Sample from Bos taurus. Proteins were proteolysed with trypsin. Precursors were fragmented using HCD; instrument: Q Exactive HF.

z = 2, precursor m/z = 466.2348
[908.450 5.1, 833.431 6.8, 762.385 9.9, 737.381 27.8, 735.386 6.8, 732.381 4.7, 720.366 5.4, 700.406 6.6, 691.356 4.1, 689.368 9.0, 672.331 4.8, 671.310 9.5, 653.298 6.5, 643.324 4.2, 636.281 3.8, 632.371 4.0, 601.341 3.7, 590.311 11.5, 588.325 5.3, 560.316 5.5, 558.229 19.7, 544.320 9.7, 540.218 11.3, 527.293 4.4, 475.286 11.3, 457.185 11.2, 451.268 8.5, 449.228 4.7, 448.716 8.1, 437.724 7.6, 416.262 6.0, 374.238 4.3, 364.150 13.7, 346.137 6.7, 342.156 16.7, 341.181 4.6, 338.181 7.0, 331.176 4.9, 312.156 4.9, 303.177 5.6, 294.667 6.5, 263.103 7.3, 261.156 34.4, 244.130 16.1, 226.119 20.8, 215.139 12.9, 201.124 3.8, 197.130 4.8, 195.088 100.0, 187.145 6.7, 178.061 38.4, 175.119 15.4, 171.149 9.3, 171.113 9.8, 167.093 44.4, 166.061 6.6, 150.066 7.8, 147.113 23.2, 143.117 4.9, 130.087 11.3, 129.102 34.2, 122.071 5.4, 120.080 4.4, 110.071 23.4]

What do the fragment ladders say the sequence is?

The precursor at m/z 466.2348, charge 2+, has a neutral mass of 930.455 Da.

Stepping through the y ions from the C-terminus, beginning from water plus a proton (19.018):
y1 147.113: +128.095 = K
y2 261.156: +114.043 = N
y3 374.238: +113.082 = L/I
y4 475.286: +101.048 = T
y5 590.311: +115.025 = D
y6 737.381: +147.070 = F
Gap between the last y ion and the whole peptide (MH+): 194.08 = a gap that fits G + H (order open)

Reading from the N-terminal end, the b series starts at a proton (1.007):
b2 195.088: +194.081 = a gap that fits G + H (order open)
b3 342.156: +147.068 = F
b4 457.185: +115.029 = D
b5 558.229: +101.044 = T
b6 671.310: +113.081 = L/I
Subtracting water and the last b ion from MH+: 242.14 = a gap that fits E + L/I, or K + N (order open)

Partial sequence: <gap 194.081>FDTLNK. Mass does not tell L from I, so L stands for either.

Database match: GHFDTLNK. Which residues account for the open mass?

194.081 Da is GH, whose residues add up to 194.080.
Peptide mass: 930.456 Da (calculated).

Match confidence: 99%
Fragment ions: 147.113 y1 | 261.156 y2 | 374.238 y3 | 475.286 y4 | 590.311 y5 | 737.381 y6 | 437.724 y7++ | 195.088 b2 | 342.156 b3 | 457.185 b4 | 558.229 b5 | 671.310 b6 | 129.102 y1-H2O | 130.087 y1-NH3 | 244.130 y2-NH3 | 540.218 b5-H2O | 653.298 b6-H2O | 167.093 a2 | 187.145 int. TL-CO | 197.130 int. TL-H2O | 215.139 int. TL | 263.103 int. FD | 346.137 int. FDT-H2O | 364.150 int. FDT | 110.071 imm(H) | 120.080 imm(F)